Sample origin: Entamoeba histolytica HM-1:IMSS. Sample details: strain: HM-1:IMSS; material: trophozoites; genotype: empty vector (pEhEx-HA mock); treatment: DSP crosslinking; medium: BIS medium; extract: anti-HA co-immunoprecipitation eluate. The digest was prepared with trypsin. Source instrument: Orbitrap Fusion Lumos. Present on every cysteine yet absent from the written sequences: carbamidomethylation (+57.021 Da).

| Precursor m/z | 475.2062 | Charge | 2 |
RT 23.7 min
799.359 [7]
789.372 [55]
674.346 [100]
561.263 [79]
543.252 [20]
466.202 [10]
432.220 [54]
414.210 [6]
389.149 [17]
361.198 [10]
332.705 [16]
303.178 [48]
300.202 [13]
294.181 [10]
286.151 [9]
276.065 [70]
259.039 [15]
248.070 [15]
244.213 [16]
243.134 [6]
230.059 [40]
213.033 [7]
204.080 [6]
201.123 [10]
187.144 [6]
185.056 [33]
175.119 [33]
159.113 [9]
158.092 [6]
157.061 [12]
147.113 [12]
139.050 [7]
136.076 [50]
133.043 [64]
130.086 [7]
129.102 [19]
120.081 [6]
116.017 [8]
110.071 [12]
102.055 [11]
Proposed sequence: CDLEEQR (confidence 99%)
Theoretical neutral mass: 948.3971 Da | Cleavages seen: 6 of 6 | Neutral mass: 948.398 Da | Order not shown by the fragments: none
Marked peaks:
799.359 [7] = unassigned
789.372 [55] = y6
674.346 [100] = y5
561.263 [79] = y4
543.252 [20] = y4-H2O
466.202 [10] = prec-H2O++
432.220 [54] = y3
414.210 [6] = y3-H2O
389.149 [17] = b3
361.198 [10] = unassigned
332.705 [16] = unassigned
303.178 [48] = y2
300.202 [13] = unassigned
294.181 [10] = unassigned
286.151 [9] = y2-NH3
276.065 [70] = b2
259.039 [15] = unassigned
248.070 [15] = a2
244.213 [16] = unassigned
243.134 [6] = int. LE
230.059 [40] = unassigned
213.033 [7] = unassigned
204.080 [6] = unassigned
201.123 [10] = unassigned
187.144 [6] = unassigned
185.056 [33] = unassigned
175.119 [33] = y1
159.113 [9] = unassigned
158.092 [6] = y1-NH3
157.061 [12] = unassigned
147.113 [12] = unassigned
139.050 [7] = unassigned
136.076 [50] = unassigned
133.043 [64] = a1
130.086 [7] = unassigned
129.102 [19] = unassigned
120.081 [6] = unassigned
116.017 [8] = unassigned
110.071 [12] = unassigned
102.055 [11] = Imm-E